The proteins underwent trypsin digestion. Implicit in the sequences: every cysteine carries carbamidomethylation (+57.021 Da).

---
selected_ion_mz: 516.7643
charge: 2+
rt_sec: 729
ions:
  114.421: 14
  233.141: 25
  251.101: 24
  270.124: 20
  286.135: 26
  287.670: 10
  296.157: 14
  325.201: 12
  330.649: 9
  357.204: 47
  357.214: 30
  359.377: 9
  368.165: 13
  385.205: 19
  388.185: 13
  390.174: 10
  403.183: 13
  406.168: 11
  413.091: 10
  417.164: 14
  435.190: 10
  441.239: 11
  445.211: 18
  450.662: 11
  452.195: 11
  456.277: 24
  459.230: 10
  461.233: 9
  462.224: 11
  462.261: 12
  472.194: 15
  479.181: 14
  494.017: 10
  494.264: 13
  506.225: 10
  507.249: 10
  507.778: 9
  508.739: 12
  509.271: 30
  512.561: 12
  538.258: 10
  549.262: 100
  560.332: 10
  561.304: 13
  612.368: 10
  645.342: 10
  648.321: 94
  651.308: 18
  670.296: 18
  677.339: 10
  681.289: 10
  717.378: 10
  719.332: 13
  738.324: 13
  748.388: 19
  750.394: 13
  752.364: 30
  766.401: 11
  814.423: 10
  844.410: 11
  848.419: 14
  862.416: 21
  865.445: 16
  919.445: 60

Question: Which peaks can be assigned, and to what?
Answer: b3+ = 286.135; b4+ = 385.205; y4+ = 462.224; y5+ = 549.262; y6+ = 648.321; y8-H2O+ = 844.410; y8+ = 862.416; y9+ = 919.445

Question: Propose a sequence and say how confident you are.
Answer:
  IGDVVSTEGR - 99%